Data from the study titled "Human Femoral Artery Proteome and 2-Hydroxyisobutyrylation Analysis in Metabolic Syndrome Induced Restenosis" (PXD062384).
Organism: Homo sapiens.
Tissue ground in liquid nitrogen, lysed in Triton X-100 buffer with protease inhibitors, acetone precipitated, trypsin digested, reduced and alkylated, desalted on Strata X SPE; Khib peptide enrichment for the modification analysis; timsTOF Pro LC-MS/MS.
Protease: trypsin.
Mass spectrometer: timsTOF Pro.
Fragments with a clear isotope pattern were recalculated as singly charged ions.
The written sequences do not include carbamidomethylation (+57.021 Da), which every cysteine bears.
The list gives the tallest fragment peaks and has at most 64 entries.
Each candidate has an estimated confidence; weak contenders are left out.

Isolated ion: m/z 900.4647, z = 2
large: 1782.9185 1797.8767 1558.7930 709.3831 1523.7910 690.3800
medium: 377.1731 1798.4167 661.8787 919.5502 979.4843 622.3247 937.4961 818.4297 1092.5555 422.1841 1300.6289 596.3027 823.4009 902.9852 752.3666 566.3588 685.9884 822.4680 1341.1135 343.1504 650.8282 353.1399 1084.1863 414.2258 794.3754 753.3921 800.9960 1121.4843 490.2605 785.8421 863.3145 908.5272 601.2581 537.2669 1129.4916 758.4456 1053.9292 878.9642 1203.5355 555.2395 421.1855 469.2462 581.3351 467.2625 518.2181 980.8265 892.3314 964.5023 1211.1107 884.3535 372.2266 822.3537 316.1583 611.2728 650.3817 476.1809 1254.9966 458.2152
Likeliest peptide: (+26.02)-KSPQELLCGASLISDR
Posterior probability: 0.45
Could also be: something else 0.55
Precursor neutral mass: 1798.915 Da
Fragment assignments: y3 377.1731 | b4 467.2625 | y4 490.2605 | y10-H2O^2 537.2669 | b5 596.3027 | y6 690.3800 | b6 709.3831 | y8 818.4297 | b7 822.4680 | y15^2 823.4009 | b8-H2O 964.5023 | b10-H2O 1092.5555 | y14 1558.7930